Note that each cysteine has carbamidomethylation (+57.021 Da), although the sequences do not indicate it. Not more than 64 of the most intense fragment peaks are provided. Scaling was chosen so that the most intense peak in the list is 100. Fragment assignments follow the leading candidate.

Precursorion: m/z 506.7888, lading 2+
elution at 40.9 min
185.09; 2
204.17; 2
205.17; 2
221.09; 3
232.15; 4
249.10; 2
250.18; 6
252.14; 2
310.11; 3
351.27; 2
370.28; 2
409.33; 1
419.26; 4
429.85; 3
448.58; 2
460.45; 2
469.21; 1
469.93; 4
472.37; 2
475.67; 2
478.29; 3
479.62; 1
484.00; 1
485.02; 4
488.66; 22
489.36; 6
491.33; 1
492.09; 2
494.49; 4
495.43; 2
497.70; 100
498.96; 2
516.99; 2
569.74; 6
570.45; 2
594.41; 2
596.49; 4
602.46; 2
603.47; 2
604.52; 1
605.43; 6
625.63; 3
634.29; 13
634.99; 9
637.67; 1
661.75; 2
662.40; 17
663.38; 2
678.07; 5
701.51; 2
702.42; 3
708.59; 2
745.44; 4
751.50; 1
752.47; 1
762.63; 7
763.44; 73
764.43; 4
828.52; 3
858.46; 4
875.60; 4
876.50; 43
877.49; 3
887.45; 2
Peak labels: 185.09 y1, 419.26 y3, 605.43 y4, 662.40 y5, 763.44 y6, 876.50 y7, 250.18 b2, 594.41 b5, 828.52 b7, 745.44 y6-H2O, 858.46 y7-H2O, 232.15 b2-H2O, 497.70 precursor-H2O 2+, 663.38 y5 iso1, 764.43 y6 iso1, 877.49 y7 iso1
Best match: K[Label:13C(6)15N(2)]LTGWYAR[Label:13C(6)15N(4)] [0.99]
Monoisotopic mass: 1011.5621 Da | Precursor error: +1.0 ppm | Matched intensity: 64% | Cleavages seen: 6 of 7 | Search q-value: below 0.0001 | Order taken from the database: Y6-A7

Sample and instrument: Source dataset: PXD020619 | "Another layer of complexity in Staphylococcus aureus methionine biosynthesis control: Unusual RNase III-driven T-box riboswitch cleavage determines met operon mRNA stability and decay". The sample derives from Staphylococcus aureus subsp. aureus str. Newman. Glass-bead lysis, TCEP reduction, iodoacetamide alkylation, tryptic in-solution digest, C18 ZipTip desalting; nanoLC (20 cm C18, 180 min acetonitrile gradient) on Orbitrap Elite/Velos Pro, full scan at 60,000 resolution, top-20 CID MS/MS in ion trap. Proteolysis was carried out with trypsin. MS2 fragmentation method: CID. MS2 resolution: low (0.5 m/z tolerance).